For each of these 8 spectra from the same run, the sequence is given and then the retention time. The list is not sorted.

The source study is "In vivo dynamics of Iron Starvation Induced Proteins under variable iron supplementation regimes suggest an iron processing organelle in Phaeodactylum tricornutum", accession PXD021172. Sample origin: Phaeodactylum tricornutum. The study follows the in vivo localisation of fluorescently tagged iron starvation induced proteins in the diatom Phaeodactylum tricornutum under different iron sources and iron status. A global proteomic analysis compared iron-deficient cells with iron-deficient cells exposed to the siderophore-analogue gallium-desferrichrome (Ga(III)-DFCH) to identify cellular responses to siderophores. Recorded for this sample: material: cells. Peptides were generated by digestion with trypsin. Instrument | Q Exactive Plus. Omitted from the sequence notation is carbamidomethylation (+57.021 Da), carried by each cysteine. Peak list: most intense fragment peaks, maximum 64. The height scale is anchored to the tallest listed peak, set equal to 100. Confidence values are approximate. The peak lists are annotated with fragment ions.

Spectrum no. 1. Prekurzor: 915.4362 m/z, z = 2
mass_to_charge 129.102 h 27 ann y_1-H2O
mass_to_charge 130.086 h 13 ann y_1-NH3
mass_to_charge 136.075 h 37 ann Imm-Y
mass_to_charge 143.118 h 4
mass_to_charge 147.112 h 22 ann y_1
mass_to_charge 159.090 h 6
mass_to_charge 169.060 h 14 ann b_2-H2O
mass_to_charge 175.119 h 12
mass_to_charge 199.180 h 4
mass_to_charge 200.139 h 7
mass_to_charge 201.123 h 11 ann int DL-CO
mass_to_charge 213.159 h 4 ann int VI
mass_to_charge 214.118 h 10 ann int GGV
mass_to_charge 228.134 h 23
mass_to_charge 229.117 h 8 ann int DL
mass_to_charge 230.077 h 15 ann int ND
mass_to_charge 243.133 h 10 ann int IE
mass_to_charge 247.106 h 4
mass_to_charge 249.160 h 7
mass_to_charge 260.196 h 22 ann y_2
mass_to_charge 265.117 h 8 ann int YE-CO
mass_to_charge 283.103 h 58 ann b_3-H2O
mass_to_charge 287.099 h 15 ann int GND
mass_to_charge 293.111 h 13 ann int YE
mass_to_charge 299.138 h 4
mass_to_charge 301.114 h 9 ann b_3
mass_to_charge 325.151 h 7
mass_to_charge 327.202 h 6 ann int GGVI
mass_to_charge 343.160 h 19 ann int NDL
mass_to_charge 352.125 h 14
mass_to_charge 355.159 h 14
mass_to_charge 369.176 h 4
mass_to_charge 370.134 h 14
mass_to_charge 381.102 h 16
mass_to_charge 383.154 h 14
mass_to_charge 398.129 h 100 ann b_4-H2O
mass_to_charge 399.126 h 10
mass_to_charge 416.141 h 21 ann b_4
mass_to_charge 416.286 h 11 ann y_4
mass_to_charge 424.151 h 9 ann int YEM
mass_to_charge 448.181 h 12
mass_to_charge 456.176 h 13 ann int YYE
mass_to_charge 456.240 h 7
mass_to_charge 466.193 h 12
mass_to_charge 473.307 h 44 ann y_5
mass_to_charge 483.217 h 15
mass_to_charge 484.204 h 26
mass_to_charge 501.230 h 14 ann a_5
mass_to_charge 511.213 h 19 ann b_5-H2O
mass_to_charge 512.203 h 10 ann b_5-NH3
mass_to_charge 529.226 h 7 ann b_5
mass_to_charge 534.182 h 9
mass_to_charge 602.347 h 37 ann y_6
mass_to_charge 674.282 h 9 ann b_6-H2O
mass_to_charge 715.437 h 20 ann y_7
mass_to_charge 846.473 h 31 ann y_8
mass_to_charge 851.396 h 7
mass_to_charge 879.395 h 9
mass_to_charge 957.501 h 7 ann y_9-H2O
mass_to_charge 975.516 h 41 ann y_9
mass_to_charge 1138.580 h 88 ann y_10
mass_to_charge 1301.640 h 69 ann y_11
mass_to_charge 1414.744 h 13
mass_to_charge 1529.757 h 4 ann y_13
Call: EGNDLYYEMIEGGVIK
Est. probability: 0.99
Other possibilities: nothing close
RT: 68.8 min

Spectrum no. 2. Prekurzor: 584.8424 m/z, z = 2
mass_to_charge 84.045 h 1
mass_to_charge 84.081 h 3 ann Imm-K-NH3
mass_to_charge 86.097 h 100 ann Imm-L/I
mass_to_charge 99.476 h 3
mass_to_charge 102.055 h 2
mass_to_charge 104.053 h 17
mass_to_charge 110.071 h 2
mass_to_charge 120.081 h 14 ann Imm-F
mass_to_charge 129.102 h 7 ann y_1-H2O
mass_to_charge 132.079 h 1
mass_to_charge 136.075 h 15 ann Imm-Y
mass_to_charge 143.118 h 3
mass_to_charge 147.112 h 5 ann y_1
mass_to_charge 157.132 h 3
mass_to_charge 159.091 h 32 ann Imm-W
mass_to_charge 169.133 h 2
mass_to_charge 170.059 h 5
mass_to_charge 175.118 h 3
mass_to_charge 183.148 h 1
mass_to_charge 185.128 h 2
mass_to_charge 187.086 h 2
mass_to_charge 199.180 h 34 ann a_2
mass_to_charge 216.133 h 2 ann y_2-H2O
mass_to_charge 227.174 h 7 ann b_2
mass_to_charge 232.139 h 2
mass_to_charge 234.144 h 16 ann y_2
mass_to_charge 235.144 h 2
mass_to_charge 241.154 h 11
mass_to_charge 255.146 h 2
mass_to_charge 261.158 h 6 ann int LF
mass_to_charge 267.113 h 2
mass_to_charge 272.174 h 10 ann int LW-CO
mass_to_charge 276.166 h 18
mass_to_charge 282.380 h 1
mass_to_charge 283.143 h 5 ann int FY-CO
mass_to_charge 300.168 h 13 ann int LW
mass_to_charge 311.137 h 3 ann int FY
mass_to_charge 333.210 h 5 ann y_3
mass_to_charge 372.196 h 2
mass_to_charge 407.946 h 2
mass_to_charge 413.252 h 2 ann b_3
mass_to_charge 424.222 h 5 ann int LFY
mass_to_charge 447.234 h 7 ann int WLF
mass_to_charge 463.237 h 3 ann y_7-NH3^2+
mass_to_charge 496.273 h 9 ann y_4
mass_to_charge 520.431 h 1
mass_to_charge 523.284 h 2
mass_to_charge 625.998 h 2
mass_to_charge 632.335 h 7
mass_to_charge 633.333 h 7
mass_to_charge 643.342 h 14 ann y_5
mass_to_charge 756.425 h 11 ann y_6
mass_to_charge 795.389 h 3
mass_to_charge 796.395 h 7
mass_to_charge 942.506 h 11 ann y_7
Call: LLWLFYVSK
Est. probability: 0.99
Other possibilities: nothing close
RT: 76.3 min

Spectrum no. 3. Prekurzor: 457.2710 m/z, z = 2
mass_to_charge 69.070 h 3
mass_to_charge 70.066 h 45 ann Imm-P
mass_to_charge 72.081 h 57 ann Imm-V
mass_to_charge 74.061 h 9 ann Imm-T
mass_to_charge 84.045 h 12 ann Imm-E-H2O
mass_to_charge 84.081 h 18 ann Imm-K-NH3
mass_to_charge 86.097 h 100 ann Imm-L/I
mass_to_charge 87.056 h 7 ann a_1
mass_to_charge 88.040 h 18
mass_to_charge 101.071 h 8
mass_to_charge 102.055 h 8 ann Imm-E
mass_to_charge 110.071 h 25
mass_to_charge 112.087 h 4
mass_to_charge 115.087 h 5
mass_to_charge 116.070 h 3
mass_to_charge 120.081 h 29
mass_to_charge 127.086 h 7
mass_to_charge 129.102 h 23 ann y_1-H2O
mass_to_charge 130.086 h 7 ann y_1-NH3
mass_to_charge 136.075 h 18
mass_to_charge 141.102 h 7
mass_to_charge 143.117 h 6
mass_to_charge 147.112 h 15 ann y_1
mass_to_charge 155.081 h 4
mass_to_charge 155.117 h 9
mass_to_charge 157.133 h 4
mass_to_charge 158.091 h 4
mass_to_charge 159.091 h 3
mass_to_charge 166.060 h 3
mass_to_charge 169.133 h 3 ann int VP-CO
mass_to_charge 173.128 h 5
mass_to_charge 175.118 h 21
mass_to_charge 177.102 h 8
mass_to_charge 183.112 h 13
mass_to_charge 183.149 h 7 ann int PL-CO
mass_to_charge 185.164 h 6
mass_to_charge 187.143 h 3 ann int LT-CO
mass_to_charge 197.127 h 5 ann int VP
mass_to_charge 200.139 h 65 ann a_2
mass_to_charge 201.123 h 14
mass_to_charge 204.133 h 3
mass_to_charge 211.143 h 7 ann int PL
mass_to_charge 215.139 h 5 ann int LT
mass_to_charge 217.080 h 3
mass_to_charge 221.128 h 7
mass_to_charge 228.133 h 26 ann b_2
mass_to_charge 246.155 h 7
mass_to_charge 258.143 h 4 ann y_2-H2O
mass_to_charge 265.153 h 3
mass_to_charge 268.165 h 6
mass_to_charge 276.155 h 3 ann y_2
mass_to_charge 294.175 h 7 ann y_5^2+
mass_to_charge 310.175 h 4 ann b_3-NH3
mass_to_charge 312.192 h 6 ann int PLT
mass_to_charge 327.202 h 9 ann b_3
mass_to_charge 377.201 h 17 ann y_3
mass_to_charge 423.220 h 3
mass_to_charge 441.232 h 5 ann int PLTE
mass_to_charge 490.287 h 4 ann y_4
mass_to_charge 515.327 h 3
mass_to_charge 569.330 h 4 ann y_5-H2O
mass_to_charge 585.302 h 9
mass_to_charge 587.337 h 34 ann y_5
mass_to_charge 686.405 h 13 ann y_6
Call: NLVPLTEK
Est. probability: 0.99
Other possibilities: nothing close
RT: 32.3 min

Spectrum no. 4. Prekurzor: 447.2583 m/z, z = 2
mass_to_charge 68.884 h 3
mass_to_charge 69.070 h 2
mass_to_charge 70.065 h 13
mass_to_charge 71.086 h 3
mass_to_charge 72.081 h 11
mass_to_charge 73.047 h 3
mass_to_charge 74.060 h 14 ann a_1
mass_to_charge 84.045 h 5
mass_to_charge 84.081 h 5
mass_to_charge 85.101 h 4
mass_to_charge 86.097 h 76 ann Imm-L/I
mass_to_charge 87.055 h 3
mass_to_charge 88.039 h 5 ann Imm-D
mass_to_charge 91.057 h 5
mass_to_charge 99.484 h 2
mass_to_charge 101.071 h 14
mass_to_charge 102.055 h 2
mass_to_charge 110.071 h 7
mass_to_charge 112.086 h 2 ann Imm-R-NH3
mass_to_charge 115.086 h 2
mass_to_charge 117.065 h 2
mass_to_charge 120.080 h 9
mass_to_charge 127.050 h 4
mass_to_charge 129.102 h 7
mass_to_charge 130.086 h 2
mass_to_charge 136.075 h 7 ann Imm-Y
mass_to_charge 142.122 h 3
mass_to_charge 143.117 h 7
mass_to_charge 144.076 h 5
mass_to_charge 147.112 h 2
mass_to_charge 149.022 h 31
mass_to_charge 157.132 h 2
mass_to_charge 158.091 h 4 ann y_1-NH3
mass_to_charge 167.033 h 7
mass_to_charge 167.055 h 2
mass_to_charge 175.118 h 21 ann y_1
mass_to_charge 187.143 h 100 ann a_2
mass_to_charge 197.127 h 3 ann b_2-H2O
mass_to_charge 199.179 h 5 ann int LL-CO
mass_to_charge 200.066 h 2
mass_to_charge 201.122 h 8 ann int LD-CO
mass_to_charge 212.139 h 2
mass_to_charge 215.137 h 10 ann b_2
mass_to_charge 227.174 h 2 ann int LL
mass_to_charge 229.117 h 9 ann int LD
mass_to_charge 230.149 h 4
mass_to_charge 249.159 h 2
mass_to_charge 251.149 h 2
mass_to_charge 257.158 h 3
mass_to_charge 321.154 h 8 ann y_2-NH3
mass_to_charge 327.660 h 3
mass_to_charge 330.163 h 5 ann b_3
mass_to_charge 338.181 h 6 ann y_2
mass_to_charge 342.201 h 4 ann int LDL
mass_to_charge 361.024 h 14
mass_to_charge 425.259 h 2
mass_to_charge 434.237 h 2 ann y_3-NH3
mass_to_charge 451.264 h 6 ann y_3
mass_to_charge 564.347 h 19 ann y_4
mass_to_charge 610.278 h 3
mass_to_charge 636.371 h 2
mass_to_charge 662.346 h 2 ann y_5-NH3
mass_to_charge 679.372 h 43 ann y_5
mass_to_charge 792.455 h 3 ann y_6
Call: TLDLLYR
Est. probability: 0.99
Other possibilities: nothing close
RT: 46.5 min

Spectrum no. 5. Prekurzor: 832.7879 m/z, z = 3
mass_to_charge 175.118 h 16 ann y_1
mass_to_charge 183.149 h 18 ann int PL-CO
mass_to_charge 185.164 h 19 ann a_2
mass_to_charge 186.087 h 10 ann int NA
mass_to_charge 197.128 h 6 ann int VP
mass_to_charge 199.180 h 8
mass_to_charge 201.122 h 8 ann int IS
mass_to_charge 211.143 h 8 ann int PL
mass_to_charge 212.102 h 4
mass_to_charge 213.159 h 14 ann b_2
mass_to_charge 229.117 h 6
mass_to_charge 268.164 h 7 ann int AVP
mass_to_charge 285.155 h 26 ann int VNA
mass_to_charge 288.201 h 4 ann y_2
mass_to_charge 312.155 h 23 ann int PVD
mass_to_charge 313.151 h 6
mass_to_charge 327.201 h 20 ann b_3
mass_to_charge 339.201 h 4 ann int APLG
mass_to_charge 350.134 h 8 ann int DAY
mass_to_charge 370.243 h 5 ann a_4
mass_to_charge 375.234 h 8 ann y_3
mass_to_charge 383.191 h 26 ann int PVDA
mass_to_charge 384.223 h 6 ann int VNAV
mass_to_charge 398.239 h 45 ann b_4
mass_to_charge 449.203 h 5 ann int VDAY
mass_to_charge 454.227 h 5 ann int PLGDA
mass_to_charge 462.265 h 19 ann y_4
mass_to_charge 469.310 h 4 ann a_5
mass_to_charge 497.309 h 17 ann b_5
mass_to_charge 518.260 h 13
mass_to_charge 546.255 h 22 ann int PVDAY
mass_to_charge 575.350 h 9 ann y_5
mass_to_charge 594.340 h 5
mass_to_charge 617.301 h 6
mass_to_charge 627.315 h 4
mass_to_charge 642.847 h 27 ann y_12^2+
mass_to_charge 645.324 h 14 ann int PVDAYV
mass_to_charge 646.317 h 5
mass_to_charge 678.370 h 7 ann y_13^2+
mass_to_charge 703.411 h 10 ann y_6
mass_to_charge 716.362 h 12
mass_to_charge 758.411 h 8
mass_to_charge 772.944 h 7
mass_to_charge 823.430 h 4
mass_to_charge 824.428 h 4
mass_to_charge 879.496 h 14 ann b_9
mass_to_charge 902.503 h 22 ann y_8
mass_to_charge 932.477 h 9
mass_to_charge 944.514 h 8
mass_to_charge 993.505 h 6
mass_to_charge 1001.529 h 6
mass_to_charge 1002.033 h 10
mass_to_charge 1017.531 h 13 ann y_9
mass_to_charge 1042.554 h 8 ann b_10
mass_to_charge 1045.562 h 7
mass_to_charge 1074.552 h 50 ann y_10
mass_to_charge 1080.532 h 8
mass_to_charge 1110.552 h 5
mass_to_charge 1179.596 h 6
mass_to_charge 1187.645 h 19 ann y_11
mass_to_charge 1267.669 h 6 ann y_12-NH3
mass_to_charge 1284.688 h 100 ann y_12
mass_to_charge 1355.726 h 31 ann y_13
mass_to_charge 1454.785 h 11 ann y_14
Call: IVNAVPVDAYVAPLGDAQQISSLR
Est. probability: 0.99
Other possibilities: nothing close
RT: 68.6 min

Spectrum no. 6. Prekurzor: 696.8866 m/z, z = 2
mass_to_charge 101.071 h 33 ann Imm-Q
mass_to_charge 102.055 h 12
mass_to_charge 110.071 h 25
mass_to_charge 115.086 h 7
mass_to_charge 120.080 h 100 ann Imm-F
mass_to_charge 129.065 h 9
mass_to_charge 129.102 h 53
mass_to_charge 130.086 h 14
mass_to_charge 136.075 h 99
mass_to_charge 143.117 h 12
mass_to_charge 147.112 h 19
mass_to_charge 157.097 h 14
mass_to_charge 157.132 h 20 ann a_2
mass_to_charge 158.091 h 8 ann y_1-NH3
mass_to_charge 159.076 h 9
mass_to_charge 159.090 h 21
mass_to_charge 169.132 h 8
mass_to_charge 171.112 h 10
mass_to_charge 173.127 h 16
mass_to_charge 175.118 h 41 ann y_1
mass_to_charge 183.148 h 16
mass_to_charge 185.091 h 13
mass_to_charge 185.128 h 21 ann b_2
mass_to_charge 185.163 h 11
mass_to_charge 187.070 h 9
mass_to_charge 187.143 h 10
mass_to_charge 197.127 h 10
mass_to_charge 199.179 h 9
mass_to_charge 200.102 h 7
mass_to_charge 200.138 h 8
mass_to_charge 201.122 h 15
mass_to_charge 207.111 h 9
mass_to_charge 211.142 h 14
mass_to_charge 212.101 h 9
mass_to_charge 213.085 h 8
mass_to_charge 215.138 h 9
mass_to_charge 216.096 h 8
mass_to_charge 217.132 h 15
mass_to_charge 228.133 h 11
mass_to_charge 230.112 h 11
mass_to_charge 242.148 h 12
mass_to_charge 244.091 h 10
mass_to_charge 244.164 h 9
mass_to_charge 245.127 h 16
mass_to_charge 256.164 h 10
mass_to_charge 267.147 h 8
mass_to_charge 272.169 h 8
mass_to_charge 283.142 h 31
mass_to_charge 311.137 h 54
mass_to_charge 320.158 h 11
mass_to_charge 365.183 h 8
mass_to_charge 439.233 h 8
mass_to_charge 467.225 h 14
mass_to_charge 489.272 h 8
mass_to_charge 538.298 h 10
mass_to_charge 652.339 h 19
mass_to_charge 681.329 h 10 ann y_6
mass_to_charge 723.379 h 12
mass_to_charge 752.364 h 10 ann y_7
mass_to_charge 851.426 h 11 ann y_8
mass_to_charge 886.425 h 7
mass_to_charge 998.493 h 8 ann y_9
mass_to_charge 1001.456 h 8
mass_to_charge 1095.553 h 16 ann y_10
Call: AILPFVASFQGSR
Est. probability: 0.99
Other possibilities: nothing close
RT: 66.0 min

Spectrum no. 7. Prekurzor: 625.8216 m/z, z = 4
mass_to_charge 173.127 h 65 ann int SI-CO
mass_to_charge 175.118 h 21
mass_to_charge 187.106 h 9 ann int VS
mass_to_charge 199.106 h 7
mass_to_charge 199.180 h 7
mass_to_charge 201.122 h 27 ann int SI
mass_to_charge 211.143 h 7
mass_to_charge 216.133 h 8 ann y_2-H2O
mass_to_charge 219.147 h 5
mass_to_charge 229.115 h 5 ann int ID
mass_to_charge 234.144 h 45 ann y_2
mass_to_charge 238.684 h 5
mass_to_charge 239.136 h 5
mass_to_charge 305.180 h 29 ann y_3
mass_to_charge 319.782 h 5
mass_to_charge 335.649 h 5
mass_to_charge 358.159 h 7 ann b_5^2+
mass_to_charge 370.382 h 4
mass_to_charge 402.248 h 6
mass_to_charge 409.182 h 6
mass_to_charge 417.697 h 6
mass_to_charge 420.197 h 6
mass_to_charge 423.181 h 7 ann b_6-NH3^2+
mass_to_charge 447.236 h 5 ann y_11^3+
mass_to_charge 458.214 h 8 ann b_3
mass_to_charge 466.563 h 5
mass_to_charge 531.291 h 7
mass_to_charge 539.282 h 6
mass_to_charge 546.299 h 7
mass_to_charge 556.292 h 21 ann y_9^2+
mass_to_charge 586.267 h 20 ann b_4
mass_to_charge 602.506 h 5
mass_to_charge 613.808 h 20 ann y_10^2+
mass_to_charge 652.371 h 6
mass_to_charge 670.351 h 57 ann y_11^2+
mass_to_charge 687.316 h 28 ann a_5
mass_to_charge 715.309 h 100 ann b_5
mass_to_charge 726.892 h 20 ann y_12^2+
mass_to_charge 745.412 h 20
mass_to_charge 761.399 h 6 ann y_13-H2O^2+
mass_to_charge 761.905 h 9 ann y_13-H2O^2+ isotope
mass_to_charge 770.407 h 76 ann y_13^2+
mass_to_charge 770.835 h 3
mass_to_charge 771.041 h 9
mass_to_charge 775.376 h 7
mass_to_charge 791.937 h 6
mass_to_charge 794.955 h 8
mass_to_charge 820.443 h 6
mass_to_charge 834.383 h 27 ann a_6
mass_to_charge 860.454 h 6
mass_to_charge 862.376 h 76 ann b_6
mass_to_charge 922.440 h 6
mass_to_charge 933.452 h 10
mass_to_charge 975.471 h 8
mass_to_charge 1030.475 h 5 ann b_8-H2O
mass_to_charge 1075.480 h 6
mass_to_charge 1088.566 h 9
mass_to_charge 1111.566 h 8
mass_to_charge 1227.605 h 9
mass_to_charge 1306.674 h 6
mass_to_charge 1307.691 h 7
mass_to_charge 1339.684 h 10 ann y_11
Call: WRDQEFVSIIDQFRDLFASK
Est. probability: 0.99
Other possibilities: nothing close
RT: 86.4 min

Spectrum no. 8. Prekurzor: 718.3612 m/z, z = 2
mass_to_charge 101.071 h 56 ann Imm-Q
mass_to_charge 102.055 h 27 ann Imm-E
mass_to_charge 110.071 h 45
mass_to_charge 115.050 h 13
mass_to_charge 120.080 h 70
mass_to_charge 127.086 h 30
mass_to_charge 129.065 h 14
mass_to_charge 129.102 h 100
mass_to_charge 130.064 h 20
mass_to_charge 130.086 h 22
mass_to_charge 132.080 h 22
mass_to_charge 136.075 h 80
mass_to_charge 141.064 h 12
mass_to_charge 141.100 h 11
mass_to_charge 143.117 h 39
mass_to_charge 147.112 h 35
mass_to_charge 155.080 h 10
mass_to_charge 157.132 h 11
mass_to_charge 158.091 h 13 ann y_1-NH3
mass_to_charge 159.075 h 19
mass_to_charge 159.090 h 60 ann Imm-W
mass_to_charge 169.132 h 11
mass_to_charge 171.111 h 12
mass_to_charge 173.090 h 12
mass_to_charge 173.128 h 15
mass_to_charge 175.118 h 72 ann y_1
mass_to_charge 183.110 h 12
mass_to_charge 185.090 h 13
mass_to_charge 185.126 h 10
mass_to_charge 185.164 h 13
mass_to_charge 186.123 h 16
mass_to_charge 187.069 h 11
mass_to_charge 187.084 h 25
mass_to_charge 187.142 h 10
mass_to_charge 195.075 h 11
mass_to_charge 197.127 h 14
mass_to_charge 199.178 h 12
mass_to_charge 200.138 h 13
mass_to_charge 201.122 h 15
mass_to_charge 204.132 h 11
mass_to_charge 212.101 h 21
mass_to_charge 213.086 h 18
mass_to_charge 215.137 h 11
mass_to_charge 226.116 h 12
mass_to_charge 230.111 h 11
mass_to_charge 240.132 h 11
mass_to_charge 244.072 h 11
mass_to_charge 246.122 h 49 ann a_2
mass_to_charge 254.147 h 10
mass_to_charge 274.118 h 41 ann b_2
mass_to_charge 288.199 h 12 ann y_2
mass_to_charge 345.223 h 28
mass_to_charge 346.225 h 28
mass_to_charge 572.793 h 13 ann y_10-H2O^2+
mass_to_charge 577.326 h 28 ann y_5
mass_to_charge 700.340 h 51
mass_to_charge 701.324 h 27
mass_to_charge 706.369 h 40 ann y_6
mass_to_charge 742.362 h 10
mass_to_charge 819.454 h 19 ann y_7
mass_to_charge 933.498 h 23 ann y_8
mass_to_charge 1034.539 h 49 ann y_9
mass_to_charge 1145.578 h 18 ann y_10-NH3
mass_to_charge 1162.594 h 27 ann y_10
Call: SWQTNLETTSIR
Est. probability: 0.99
Other possibilities: nothing close
RT: 43.3 min